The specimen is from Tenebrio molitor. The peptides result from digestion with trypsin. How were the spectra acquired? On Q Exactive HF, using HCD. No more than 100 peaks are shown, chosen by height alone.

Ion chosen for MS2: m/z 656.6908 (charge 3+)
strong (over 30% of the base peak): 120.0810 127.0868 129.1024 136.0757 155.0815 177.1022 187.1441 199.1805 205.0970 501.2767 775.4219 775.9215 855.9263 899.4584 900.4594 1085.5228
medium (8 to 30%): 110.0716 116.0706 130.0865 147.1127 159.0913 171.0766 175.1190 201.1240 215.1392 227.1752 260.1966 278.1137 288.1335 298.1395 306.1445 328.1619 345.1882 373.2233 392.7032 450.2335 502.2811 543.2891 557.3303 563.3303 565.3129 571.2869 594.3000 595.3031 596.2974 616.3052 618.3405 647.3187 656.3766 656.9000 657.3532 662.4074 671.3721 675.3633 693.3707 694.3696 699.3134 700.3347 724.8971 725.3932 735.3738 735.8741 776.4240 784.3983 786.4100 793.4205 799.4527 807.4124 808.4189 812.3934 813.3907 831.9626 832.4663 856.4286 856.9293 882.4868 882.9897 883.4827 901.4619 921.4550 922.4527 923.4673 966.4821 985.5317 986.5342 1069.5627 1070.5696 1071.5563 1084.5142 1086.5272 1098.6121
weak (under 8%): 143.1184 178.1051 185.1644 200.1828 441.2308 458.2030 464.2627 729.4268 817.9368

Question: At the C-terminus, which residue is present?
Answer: Lysine, symbol K.

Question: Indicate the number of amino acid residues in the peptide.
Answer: 18 residues in total.

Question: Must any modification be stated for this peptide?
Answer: No, nothing to report.

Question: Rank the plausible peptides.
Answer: GFTLTVNHLADKNPAELK, 0.99

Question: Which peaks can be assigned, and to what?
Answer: 110.0716 [imm. H] | 120.0810 [imm. F] | 129.1024 [y1-H2O] | 130.0865 [y1-NH3] | 147.1127 [y1] | 177.1022 [a2] | 178.1051 [a2 M+1] | 205.0970 [b2] | 260.1966 [y2] | 288.1335 [b3-H2O] | 298.1395 [internal PAE] | 306.1445 [b3] | 464.2627 [internal VNHL] | 557.3303 [y5] | 618.3405 [y11^2] | 671.3721 [y6] | 675.3633 [y12^2] | 724.8971 [y13^2] | 725.3932 [y13^2 M+1] | 775.4219 [y14^2] | 775.9215 [y14^2 M+1] | 776.4240 [y14^2 M+2] | 831.9626 [y15^2] | 832.4663 [y15^2 M+1] | 882.4868 [y16^2] | 882.9897 [y16^2 M+1] | 985.5317 [y9] | 986.5342 [y9 M+1] | 1098.6121 [y10]

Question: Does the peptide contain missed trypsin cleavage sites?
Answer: 1, located after K12.

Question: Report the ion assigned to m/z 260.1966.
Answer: m/z 260.1966 represents y2, namely the last 2 residues (LK), charge 1+.

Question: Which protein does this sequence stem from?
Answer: C1 family cathepsin L11 (GEV33_011899, A0A0B5IZ56), residues 289 to 306.